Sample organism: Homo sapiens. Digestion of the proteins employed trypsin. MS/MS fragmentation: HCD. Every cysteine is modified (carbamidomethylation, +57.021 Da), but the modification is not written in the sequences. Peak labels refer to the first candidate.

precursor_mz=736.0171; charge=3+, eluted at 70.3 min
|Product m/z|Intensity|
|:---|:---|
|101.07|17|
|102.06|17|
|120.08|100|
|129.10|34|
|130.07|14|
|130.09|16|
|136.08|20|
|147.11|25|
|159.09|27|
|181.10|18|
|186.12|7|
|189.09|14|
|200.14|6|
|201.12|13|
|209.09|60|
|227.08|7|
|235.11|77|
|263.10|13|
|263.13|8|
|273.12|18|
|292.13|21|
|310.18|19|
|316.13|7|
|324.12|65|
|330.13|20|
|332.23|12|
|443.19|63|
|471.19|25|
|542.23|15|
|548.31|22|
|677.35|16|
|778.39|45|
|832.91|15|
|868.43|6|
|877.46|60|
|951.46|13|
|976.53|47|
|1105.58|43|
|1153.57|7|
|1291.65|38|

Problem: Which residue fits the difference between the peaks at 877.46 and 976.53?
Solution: The difference is 99.07, which corresponds to valine (V), residue mass 99.07.

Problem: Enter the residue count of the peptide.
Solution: Residues: 20.

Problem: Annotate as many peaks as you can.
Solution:
y1 147.11
y3 332.23
y5 548.31
y6 677.35
y7 778.39
y8 877.46
y9 976.53
y10 1105.58
y11 1291.65
y15²⁺ 832.91
y16²⁺ 868.43
b2 209.09
b3 324.12
b4 471.19
b5 542.23
y1-H2O 129.10
y1-NH3 130.09
a2 181.10
a4 443.19
int. GK 186.12
int. TS 189.09
int. VT 201.12
int. DF-CO 235.11
int. DF 263.10
int. SGQ 273.12
int. WE 316.13
immonium Q 101.07
immonium E 102.06
immonium F 120.08
immonium W 159.09

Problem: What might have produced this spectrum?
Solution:
#1 (-17.03)-QPDFATSGQWEVVTESEGKK: confident, 99%

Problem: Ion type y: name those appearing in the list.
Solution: y1, y3, y5, y6, y7, y8, y9, y10, y11, y15 and y16.

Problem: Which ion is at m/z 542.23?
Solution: m/z: 542.23 | Ion: b5 | Description: the first 5 residues (QPDFA), charge 1+

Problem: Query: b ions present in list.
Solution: b2, b3, b4 and b5.

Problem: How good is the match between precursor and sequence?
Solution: Compared with the calculated m/z (736.0148), the error amounts to +3.1 ppm.